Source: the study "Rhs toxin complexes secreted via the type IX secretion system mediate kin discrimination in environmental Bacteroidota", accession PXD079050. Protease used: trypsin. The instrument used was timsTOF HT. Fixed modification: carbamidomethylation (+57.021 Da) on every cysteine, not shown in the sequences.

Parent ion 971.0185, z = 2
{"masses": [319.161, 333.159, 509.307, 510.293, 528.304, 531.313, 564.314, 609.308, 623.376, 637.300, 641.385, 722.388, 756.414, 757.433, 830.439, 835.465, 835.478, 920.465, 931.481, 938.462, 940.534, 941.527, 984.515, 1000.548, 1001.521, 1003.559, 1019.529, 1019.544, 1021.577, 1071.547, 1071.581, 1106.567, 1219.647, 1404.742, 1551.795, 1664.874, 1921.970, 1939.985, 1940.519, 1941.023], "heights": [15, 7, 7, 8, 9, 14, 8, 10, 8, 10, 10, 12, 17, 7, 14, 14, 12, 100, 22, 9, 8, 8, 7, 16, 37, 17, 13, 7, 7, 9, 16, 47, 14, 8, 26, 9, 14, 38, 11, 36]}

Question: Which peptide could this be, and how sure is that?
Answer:
* LYIFGQLSVPMQFGNVK (99%)

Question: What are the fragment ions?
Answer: y5 = 564.314 | y8 = 920.465 | y9 = 1019.529 | y10 = 1106.567 | y11 = 1219.647 | y13 = 1404.742 | y14 = 1551.795 | y15 = 1664.874 | b6 = 722.388 | b7 = 835.465 | b9 = 1021.577 | b9-H2O = 1003.559 | precursor = 1941.023
Probable co-eluting peptide: FLNDFTTVATGGAILDER (2+, m/z 970.49): b5 = 637.300 | y8 = 830.439 | y9 = 931.481 | b8 = 938.462